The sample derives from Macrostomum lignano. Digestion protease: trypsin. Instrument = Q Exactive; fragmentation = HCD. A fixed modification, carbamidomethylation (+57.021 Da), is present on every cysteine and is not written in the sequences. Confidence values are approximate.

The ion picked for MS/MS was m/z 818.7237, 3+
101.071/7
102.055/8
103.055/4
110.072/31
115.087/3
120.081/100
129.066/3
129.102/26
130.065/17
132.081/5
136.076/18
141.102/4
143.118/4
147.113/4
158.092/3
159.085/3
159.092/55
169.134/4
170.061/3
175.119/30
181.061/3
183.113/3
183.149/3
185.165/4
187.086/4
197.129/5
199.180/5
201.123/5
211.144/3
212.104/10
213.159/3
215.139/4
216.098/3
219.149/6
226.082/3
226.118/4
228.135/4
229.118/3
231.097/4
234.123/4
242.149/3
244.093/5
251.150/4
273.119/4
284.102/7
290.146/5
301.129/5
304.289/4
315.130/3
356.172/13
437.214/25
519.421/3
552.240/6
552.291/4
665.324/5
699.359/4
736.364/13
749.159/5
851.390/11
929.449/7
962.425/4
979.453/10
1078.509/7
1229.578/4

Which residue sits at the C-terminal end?
Arginine (R).

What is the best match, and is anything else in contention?
FAHPVFTEWNFVQDALDFDR
Conf.: firm

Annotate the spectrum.
120.081 [immonium F], 159.092 [immonium W], 110.072 [immonium H], 175.119 [y1], 437.214 [y3], 736.364 [y6], 356.172 [b3], 851.390 [y7], 979.453 [y8], 102.055 [immonium E], 929.449 [b8], 101.071 [immonium Q], 1078.509 [y9], 552.240 [y4], 244.093 [internal-QD], 201.123 [internal-LD-CO], 301.129 [internal-WN], 197.129 [internal-PV], 665.324 [y5], 290.146 [y2], 169.134 [internal-PV-CO], 552.291 [b5], 1229.578 [b10], 699.359 [b6], 962.425 [y8-NH3], 273.119 [y2-NH3], 228.135 [internal-VQ], 231.097 [internal-TE], 229.118 [internal-LD], 315.130 [internal-QDA], 216.098 [internal-QD-CO], 158.092 [y1-NH3]

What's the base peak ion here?
Ion immonium F is the peak at m/z 120.081: the immonium ion of phenylalanine.

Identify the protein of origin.
Carboxylesterase type B domain-containing protein (BOX15_Mlig008387g1, A0A267GTW1), residues 92 to 111.